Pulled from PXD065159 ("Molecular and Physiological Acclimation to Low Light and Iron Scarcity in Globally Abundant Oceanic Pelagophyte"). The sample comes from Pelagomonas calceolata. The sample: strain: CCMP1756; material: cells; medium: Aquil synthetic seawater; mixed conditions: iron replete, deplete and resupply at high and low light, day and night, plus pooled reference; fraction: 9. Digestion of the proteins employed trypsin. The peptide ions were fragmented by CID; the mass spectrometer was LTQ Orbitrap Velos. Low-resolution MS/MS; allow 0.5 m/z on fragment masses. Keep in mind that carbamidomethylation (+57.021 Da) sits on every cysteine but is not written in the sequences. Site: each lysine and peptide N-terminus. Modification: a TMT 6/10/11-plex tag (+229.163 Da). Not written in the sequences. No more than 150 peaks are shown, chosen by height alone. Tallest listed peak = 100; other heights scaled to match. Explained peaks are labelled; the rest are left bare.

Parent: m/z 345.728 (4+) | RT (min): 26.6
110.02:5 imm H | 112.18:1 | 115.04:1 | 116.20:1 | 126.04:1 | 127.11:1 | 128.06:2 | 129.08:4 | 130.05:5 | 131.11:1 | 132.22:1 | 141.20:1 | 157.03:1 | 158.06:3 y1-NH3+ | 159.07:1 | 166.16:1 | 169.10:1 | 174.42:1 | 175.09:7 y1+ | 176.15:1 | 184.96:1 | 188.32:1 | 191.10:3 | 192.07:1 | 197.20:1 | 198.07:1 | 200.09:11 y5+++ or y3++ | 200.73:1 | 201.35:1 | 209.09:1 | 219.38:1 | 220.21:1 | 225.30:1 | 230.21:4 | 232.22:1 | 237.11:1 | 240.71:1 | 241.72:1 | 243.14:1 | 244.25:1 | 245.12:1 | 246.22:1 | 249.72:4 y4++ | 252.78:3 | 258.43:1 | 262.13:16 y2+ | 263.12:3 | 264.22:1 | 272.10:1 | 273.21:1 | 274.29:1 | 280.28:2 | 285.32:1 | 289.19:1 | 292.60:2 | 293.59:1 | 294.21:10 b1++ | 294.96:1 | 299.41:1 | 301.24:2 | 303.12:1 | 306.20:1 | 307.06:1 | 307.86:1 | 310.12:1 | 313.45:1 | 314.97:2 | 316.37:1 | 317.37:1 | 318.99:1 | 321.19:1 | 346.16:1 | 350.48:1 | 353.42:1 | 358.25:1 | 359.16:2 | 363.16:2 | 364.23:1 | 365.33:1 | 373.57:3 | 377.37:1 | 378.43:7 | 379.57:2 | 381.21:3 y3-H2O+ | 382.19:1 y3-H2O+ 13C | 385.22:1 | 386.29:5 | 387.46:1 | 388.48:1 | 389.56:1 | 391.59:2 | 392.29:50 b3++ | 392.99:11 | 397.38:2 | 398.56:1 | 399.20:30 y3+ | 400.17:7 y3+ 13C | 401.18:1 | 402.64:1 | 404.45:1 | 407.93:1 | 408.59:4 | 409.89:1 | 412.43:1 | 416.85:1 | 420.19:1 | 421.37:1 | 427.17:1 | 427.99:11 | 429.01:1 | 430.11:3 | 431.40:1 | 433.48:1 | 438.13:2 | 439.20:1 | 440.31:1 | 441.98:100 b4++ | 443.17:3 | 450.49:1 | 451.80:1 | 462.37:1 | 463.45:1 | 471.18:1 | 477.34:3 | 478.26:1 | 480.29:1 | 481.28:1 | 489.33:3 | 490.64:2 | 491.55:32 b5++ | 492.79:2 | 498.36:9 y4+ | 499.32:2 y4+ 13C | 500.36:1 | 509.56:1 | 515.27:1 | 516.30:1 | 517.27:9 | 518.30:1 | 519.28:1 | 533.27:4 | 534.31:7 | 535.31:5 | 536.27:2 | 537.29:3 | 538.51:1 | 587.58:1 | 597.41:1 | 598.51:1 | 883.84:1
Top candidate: KPVVVHSR
Confidence: near certain, 99%
Monoisotopic mass: 1378.8814 Da | Intensity explained: 61% | Taxon: Pelagomonas calceolata | Precursor neutral mass: 1378.883 Da | Residues the ladder does not order: P2-V3